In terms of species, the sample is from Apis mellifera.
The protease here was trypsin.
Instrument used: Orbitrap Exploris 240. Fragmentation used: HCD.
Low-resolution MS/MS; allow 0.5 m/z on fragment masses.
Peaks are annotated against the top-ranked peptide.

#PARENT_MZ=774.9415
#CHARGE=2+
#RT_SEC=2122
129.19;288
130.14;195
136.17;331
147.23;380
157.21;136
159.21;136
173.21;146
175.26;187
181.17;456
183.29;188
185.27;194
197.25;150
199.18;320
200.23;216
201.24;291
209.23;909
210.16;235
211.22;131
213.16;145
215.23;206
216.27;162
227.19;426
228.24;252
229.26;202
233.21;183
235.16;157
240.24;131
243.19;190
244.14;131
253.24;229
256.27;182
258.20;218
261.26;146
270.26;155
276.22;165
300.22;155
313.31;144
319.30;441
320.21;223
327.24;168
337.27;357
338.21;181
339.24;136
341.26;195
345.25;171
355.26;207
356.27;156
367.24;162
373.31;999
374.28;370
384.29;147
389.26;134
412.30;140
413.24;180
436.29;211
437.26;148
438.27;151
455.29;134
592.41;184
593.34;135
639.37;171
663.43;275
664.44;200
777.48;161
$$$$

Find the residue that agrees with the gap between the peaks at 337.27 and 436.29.
Delta = 99.02; match: valine (V) (residue mass 99.07).

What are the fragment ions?
y1 (147.23); y2 (276.22); y3 (373.31); b2 (209.23); b3 (337.27); b4 (436.29); b6 (592.41); b7 (663.43); y1-H2O (129.19); y2-H2O (258.20); y3-H2O (355.26); b3-H2O (319.30); a2 (181.17)

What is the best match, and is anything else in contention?
HAQVGVAILSSLPEK (confidence 99%)